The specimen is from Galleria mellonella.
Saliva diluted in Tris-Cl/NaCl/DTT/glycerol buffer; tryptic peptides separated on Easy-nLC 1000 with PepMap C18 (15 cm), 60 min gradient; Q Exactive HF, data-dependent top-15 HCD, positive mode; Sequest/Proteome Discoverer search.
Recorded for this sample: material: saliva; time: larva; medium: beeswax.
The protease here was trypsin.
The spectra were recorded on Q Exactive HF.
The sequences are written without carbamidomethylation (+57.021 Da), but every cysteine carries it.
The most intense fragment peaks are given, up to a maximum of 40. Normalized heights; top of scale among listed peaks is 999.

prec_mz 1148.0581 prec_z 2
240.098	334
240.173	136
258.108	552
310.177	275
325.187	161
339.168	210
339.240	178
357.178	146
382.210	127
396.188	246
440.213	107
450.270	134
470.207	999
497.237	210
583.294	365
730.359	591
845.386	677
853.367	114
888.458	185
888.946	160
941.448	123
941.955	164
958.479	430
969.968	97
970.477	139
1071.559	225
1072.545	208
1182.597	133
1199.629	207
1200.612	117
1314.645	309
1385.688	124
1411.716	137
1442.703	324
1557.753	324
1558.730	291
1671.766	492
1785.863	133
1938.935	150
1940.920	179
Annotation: 310.177 [y2 +YK], 470.207 [y3 +C], 583.294 [y4 +I], 730.359 [y5 +F], 845.386 [y6 +D], 958.479 [y7 +I], 1071.559 [y8 +L], 1199.629 [y9 +Q], 1314.645 [y10 +D], 1385.688 [y11 +A], 1442.703 [y12 +G], 1557.753 [y13 +N(+0.98)], 1671.766 [y14 +N], 941.448 [y16²⁺ +PI], 1938.935 [y17 +G], 969.968 [y17²⁺], 258.108 [b2 +EQ], 357.178 [b3 +V], 1182.597 [y9-NH3], 240.098 [b2-H2O], 339.168 [b3-H2O], 396.188 [b4-H2O], 325.187 [int(PIN)], 382.210 [int(QVGP)], 440.213 [int(PINN(+0.98))], 497.237 [int(PINN(+0.98)G)], 941.955 [y16²⁺+i], 970.477 [y17²⁺+i]
Potential peptides: {"EQVGPINN(+0.98)GADQLIDFICYK": 0.95}
Explained intensity: 81%
Backbone bonds with an ion: 16 of 19
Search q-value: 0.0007
Precursor neutral mass: 2294.102 Da
Residues the ladder does not order: E1-Q2, P5-I6, Y19-K20